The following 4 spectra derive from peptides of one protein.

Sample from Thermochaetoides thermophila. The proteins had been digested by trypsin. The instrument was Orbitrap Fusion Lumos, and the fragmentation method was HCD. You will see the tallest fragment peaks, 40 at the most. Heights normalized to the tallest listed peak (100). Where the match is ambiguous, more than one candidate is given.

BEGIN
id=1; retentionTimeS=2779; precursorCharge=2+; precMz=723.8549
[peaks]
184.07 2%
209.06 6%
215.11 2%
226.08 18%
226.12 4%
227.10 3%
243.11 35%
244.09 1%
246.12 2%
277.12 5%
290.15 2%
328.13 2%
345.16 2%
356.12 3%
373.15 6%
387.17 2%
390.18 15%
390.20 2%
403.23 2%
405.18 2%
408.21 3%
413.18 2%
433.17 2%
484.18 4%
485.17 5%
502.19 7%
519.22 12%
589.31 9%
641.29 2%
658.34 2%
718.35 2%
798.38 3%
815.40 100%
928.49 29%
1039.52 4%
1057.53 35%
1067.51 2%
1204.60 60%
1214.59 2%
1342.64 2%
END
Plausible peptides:
- NQFEIPEWLDR: 99%
Peak assignments: a2 = 215.11, b2-NH3 = 226.08, int PE = 227.10, b2 = 243.11, int FE = 277.12, y2 = 290.15, b3-NH3 = 373.15, int QFE-H2O = 387.17, b3 = 390.18, int FEI = 390.20, y3 = 403.23, int QFE = 405.18, y6++ = 408.21, int PEW = 413.18, b4-NH3 = 502.19, b4 = 519.22, y4 = 589.31, int PEWLD = 641.29, y5 = 718.35, y6-NH3 = 798.38, y6 = 815.40, y7 = 928.49, y8-H2O = 1039.52, y8 = 1057.53, y9 = 1204.60

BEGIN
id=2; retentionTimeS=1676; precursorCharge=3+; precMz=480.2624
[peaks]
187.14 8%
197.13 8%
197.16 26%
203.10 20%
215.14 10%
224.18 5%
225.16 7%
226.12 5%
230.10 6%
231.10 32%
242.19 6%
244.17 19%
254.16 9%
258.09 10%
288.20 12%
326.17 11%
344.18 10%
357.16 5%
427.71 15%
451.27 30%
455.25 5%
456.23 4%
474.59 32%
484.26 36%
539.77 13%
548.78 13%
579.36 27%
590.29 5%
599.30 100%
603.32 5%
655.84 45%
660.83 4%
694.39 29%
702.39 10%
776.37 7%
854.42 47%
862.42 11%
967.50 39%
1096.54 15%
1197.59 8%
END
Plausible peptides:
- KITELC(cam)DKYIR: 99%
Peak assignments: int IT-CO = 187.14, int IT-H2O = 197.13, int TE-CO = 203.10, int IT = 215.14, b2-H2O = 224.18, b2-NH3 = 225.16, int TE = 231.10, b2 = 242.19, y2 = 288.20, int ITE-H2O = 326.17, int ITE = 344.18, y6++ = 427.71, y3 = 451.27, b4-NH3 = 455.25, precursor-NH3+++ = 474.59, y7++ = 484.26, y8-H2O++ = 539.77, y8++ = 548.78, y4 = 579.36, y9-H2O++ = 590.29, y9++ = 599.30, y10++ = 655.84, y5 = 694.39, y6 = 854.42, y7 = 967.50, y8 = 1096.54, y9 = 1197.59

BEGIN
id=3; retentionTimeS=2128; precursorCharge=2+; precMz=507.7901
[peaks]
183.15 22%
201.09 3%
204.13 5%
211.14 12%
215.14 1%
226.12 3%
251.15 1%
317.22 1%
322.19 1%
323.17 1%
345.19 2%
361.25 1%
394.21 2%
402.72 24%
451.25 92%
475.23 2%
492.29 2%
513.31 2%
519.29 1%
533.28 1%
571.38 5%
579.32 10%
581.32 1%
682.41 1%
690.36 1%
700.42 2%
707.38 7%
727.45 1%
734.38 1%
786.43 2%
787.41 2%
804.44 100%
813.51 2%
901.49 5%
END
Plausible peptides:
- LPPQSGLFR: 99%
Peak assignments: a2 = 183.15, b2 = 211.14, int PQ = 226.12, y2 = 322.19, int PPQ = 323.17, y6-H2O++ = 345.19, y7-NH3++ = 394.21, y7++ = 402.72, y8++ = 451.25, y4 = 492.29, y5 = 579.32, y6-NH3 = 690.36, y6 = 707.38, y7-H2O = 786.43, y7-NH3 = 787.41, y7 = 804.44, y8 = 901.49

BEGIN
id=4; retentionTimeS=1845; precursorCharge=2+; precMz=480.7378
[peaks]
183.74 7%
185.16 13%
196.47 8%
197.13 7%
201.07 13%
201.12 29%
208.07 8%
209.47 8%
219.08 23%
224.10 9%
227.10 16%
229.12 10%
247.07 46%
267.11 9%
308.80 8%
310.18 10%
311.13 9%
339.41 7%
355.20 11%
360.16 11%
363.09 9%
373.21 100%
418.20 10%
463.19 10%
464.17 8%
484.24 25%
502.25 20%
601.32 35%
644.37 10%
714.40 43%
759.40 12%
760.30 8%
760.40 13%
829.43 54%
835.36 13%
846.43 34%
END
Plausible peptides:
- MDLVEPEK: 99%
Peak assignments: int DL-CO = 201.12, a2 = 219.08, int EP = 227.10, int DL = 229.12, b2 = 247.07, y3-H2O = 355.20, b3 = 360.16, y3 = 373.21, y4-H2O = 484.24, y4 = 502.25, y5 = 601.32, y6 = 714.40, y7 = 829.43

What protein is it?
Dynamin-like GTPase MGM1, mitochondrial (MGM1, G0SGC7, Chaetomium thermophilum).

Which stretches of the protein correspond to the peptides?
NQFEIPEWLDR (152-162), KITELCDKYIR (378-388), MDLVEPEK (429-436), LPPQSGLFR (459-467).

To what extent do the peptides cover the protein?
Coverage by residue: 39 of 939 (4%).